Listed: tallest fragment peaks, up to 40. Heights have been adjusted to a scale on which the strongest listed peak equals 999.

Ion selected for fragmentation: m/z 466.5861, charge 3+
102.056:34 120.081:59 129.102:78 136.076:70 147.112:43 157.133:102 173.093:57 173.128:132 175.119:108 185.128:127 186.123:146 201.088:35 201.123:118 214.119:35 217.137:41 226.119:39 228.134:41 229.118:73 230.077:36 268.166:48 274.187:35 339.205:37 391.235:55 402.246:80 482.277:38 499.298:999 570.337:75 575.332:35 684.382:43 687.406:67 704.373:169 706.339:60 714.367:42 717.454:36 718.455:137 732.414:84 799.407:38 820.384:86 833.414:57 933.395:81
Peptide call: IALTAEDNAPQVR (99%)
Mods: none; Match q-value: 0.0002; Measured neutral mass: 1396.736 Da
Ions assigned: 102.056: imm E, 157.133: a2, 173.093: internal TA, 175.119: y1, 185.128: b2, 201.088: internal AE, 226.119: internal PQ, 228.134: internal QV, 230.077: internal DN, 274.187: y2, 402.246: y3, 482.277: y4-NH3, 499.298: y4, 570.337: y5, 684.382: y6, 714.367: b7, 799.407: y7

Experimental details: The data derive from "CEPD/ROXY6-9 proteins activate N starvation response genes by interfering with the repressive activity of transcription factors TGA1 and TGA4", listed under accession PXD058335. The sample under study is from Arabidopsis thaliana. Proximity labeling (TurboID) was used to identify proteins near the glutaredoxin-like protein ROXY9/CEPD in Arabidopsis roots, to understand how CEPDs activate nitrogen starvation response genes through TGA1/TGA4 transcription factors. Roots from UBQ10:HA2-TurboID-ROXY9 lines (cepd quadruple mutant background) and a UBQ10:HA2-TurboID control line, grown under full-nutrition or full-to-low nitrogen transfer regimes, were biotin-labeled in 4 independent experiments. Sample conditions: strain: Col-0; material: root; treatment: biotin 150 µM, 1 h; extract: streptavidin pull-down of biotinylated proteins. The proteins had been digested by trypsin. Source instrument: Q Exactive HF. Peaks come from MaxQuant's processed lists, in which most multiply charged fragments are given as 1+.